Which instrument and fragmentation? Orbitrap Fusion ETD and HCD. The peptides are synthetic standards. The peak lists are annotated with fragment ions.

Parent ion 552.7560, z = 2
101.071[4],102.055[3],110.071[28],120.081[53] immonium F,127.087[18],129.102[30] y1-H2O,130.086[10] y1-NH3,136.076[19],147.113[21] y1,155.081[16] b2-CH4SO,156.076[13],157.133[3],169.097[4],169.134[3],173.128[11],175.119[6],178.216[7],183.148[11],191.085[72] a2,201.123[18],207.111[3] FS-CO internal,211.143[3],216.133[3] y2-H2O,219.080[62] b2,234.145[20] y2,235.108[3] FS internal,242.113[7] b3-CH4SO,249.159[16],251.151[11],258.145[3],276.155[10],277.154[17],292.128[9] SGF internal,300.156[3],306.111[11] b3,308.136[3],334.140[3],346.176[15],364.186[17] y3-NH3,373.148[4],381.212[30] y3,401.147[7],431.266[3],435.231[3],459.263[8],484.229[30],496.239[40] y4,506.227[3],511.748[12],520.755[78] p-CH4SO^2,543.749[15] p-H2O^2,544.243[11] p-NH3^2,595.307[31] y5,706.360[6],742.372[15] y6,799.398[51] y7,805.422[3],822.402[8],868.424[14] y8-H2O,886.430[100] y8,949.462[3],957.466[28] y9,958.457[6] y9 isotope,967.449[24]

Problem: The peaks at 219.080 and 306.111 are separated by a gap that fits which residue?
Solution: It works out to 87.031, which fits serine (S) (residue mass 87.032).

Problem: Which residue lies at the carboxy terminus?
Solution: K (lysine).

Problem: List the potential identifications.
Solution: M[Oxidation]ASGFVDFSK (confidence 99%)

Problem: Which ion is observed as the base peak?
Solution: m/z 886.430 is labelled y8, which refers to the last 8 residues (SGFVDFSK), charge 1+.